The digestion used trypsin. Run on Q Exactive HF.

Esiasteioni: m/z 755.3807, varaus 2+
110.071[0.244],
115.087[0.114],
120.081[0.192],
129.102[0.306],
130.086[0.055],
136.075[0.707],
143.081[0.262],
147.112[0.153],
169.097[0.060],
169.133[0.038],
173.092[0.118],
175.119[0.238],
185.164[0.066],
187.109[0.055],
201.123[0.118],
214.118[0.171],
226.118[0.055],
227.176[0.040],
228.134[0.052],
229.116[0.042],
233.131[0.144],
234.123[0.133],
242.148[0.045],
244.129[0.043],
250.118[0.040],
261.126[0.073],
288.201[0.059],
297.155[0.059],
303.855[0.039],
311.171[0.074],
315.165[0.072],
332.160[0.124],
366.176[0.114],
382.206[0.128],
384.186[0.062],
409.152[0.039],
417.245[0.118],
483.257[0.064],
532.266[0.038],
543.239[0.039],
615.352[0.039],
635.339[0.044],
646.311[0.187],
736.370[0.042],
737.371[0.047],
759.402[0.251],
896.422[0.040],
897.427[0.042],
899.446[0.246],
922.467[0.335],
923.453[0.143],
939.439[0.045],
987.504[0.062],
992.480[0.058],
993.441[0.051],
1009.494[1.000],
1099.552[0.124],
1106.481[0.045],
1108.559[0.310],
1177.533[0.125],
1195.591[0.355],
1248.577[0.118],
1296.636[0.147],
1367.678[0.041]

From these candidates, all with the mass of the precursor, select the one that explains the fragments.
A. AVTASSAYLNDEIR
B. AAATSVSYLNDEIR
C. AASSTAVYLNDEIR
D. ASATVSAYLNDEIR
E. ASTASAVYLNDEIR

Answer B: AAATSVSYLNDEIR.

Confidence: confident, 99%
Peak labels:
| m/z | ion |
|---|---|
| 175.119 | y1 |
| 288.201 | y2 |
| 417.245 | y3 |
| 532.266 | y4 |
| 646.311 | y5 |
| 759.402 | y6 |
| 922.467 | y7 |
| 1009.494 | y8 |
| 1108.559 | y9 |
| 1195.591 | y10 |
| 1296.636 | y11 |
| 1367.678 | y12 |
| 143.081 | b2 |
| 214.118 | b3 |
| 315.165 | b4 |
| 297.155 | b4-H2O |
| 384.186 | b5-H2O |
| 483.257 | b6-H2O |
| 115.087 | a2 |
| 169.097 | SV-H2O internal |
| 173.092 | AT internal |
| 187.109 | SV internal |
| 226.118 | AAT-H2O internal |
| 228.134 | LN internal |
| 244.129 | AAT internal |
| 136.075 | Imm-Y |